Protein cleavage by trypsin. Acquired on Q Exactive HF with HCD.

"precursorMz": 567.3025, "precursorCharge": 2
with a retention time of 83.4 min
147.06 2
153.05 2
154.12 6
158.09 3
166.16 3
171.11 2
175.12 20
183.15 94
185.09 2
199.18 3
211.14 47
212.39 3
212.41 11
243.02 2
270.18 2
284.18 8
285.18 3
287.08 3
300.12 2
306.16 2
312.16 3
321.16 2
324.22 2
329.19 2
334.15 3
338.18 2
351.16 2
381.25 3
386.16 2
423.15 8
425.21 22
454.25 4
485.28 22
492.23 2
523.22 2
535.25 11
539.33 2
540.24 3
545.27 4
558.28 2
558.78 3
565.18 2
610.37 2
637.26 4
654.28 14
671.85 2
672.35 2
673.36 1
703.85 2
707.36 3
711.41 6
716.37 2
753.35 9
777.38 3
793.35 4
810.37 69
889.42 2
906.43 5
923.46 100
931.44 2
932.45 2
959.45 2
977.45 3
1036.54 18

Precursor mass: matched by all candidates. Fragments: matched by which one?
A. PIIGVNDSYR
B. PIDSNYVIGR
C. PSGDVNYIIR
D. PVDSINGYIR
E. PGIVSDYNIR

The answer is PIIGVNDSYR, option A.

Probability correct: 99%
Peak annotations: y1-NH3 158.09 | int. IG 171.11 | y1 175.12 | a2 183.15 | b2 211.14 | int. IGV 270.18 | y2-NH3 321.16 | b3 324.22 | y2 338.18 | b4 381.25 | int. GVND 386.16 | y3 425.21 | y4 540.24 | y5-NH3 637.26 | y5 654.28 | y6 753.35 | y7-NH3 793.35 | y7 810.37 | y8-NH3 906.43 | y8 923.46 | y9 1036.54